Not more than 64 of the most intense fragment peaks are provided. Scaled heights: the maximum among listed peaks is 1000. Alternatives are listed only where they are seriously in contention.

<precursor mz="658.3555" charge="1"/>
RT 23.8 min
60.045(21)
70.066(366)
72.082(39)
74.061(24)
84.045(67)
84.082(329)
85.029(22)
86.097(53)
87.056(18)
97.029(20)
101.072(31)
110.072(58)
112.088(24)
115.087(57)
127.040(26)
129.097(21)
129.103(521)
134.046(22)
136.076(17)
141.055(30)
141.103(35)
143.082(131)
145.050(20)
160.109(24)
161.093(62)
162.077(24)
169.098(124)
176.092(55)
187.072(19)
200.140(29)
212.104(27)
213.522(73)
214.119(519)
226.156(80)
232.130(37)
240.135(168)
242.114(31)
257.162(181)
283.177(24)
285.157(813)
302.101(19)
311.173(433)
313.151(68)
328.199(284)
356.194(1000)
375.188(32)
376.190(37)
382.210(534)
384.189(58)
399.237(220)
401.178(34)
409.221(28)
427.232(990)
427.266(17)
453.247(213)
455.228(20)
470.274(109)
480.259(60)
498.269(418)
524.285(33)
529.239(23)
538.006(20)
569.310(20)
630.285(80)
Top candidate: AAAAAAAAA
How sure: 75%
Runners-up: NVAAAAAA [20%]
More than one sequence is compatible with the scan.
Explained peaks for the first candidate:
- b5, 356.194
- b6, 427.232
- b4, 285.157
- b3, 214.119
- b7, 498.269
- a5, 328.199
- a6, 399.237
- a4, 257.162
- b2, 143.082
- a7, 470.274
- y2, 161.093
- b7-H2O, 480.259
- a2, 115.087
- y3, 232.130
- b6-H2O, 409.221
- b8, 569.310

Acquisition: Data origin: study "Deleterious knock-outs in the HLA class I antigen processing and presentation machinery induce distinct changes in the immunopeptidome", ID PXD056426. The specimen is from Homo sapiens. The sample: strain: HAP1; material: cultured cells; extract: HLA class I immunopeptides (W6/32 immunoprecipitation). No digest: the peptides were measured without adding a protease. Mass spectrometer: Q Exactive HF. Fragmentation method: HCD.